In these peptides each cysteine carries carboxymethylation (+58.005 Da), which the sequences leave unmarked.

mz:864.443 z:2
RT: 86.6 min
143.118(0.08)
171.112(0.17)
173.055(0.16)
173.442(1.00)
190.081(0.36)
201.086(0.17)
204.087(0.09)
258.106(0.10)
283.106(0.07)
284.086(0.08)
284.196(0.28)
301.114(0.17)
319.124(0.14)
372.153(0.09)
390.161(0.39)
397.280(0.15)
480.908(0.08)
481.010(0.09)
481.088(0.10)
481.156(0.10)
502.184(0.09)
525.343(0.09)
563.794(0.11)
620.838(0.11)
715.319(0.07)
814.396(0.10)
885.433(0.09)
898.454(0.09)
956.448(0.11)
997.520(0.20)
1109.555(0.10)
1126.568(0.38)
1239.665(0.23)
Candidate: AVILQGSNDVELVAEGN
Posterior probability: 99%
Explained intensity: 60% | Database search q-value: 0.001 | Protein: Collagen alpha-2(I) chain (COL1A2, P08123) | Location: 1289-1305 | Taxon: Homo sapiens | Observed mass: 1726.871 Da | Cleavage: one end was not made by the enzyme
Peak identities: 143.118 = a2 | 171.112 = b2 | 173.055 = y2-NH3 | 190.081 = y2 | 201.086 = int(AE) | 258.106 = int(AEG) | 284.196 = b3 | 301.114 = y3-H2O | 319.124 = y3 | 372.153 = y4-H2O | 390.161 = y4 | 397.280 = b4 | 525.343 = b5 | 898.454 = b9 | 997.520 = b10 | 1109.555 = b11-NH3 | 1126.568 = b11 | 1239.665 = b12

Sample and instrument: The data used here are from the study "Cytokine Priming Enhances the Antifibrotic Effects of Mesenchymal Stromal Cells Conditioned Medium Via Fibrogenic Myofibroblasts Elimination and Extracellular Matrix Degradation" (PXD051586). The sample was taken from Homo sapiens. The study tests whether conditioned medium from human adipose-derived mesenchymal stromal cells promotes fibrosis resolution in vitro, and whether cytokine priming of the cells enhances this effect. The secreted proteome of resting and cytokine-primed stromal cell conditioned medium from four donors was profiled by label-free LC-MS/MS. Sample conditions: strain: adipose-derived mesenchymal stromal cells; material: conditioned medium; treatment: none (resting); extract: proteins retained on 3 kDa filter. Proteins were proteolysed with trypsin. Instrument: Orbitrap Fusion.